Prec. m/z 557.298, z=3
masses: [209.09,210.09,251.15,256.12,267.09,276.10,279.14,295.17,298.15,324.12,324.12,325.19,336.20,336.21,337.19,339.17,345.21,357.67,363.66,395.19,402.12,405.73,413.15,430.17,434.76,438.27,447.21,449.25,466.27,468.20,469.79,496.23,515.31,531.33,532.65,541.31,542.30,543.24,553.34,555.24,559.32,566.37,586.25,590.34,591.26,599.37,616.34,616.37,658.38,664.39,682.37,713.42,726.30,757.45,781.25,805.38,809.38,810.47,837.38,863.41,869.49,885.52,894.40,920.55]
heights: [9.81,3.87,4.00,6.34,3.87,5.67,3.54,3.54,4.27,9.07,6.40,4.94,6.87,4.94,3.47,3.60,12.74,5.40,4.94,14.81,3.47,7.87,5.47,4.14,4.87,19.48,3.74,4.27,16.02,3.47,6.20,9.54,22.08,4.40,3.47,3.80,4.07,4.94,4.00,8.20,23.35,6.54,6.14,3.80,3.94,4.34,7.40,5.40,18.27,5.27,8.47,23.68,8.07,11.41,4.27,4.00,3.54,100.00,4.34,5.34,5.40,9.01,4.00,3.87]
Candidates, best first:
  EPDVYQKPPTGLPTK - probable
Molecular formula: C76H120N18O24; Bonds covered: 6 of 14; Measured neutral mass: 1668.872 Da; Order not shown by the fragments: E1-Q6, G11-L12, P13-K15
Explained peaks:
b2-H2O 209.09
b3-H2O 324.12
y3 345.21
y8^2 405.73
int. PPTGL 466.27
y9^2 469.79
y5 515.31
b5-H2O 586.25
y6 616.37
y7 713.42
y8 810.47
y9-H2O 920.55

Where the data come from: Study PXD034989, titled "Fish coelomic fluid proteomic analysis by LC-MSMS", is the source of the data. For digestion, trypsin was used. Which instrument? timsTOF Pro.